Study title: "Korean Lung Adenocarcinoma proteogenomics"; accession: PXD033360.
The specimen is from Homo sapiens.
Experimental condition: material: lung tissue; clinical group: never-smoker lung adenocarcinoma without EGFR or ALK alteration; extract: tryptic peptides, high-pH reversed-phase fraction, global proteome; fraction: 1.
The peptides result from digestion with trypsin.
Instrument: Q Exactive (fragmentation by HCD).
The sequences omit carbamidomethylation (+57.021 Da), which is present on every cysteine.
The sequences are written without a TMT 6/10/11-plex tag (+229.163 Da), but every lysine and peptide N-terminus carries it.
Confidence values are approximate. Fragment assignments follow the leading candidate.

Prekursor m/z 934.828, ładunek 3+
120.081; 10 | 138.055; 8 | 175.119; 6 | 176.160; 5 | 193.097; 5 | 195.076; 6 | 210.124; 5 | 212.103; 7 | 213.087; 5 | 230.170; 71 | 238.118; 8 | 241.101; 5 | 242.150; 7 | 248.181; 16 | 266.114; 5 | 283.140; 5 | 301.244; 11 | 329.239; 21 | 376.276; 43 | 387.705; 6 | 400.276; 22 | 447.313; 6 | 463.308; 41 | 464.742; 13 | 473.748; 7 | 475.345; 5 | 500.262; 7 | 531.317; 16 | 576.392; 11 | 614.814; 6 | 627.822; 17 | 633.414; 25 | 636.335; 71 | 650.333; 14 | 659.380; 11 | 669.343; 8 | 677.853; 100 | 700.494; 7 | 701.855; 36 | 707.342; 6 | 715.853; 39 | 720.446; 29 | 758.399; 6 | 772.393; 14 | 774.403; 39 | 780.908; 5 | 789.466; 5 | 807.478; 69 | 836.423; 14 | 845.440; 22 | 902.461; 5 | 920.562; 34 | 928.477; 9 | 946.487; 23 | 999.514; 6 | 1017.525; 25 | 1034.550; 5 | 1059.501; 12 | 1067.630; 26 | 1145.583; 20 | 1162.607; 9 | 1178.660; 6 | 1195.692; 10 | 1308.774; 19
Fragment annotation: 120.081 -> immonium F | 230.170 -> whole tag | 242.150 -> internal LQ | 301.244 -> a1 | 329.239 -> b1 | 376.276 -> y1 | 400.276 -> b2 | 463.308 -> y2 | 531.317 -> b3 | 576.392 -> y3 | 633.414 -> y4 | 659.380 -> b4 | 720.446 -> y5 | 774.403 -> b5 | 789.466 -> y6-H2O | 807.478 -> y6 | 845.440 -> b6 | 920.562 -> y7 | 928.477 -> b7-H2O | 946.487 -> b7 | 999.514 -> b8-H2O | 1017.525 -> b8 | 1067.630 -> y8 | 1145.583 -> b9 | 1178.660 -> y9-NH3 | 1195.692 -> y9 | 1308.774 -> y10
Sequence: VAMQDATAQM(ox)AMLQFISSGLSK
Posterior probability: 0.65
Competing matches: VAMQDATAQMAM(ox)LQFISSGLSK (0.35)
Source protein: Aconitate hydratase, mitochondrial (ACO2, Q99798); Residues: 96-117; Taxon: Homo sapiens